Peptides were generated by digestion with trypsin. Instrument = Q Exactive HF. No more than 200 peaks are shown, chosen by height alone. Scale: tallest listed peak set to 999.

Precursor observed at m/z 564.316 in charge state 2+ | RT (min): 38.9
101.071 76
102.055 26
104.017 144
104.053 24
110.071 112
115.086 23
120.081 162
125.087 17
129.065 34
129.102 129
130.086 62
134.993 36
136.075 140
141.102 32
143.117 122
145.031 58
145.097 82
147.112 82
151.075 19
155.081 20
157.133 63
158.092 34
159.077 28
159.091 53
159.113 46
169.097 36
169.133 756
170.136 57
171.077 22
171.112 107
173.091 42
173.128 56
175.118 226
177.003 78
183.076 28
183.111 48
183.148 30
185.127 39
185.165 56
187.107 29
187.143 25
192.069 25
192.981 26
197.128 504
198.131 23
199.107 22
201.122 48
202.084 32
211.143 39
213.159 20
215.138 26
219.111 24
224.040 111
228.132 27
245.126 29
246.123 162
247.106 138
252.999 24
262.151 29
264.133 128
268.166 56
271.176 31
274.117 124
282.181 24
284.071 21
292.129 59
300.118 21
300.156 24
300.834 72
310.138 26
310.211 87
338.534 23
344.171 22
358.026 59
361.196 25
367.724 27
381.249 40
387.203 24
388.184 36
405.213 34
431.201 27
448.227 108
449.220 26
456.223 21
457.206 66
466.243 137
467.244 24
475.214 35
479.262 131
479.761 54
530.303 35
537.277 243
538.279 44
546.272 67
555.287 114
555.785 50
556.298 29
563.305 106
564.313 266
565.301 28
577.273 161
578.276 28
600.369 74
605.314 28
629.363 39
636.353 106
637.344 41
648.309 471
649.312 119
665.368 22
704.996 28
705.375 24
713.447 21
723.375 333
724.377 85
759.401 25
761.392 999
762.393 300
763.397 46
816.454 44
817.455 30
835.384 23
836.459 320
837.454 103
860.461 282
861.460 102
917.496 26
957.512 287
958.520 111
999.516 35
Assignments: 175.118: y1, 361.196: y2, 448.227: y3, 577.273: y4, 648.309: y5, 761.392: y6, 860.461: y7, 957.512: y8, 479.262: y8^2+, 171.112: b2, 268.166: b3, 158.092: y1-17, 344.171: y2-17, 431.201: y3-17, 143.117: a2, 564.313: precursor^2+, 310.211: internal PVL, 381.249: internal APVL, 102.055: immonium E, 159.091: immonium W, 479.761: y8^2+ isotope, 578.276: y4 isotope, 649.312: y5 isotope, 762.393: y6 isotope, 763.397: y6 2nd isotope, 861.460: y7 isotope, 958.520: y8 isotope
Match: VAPVLAESWR
Match probability: 99%
Mods: none | Monoisotopic mass: 1126.6135 Da | Backbone bonds with an ion: 8 of 9 | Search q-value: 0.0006 | Observed mass: 1126.617 Da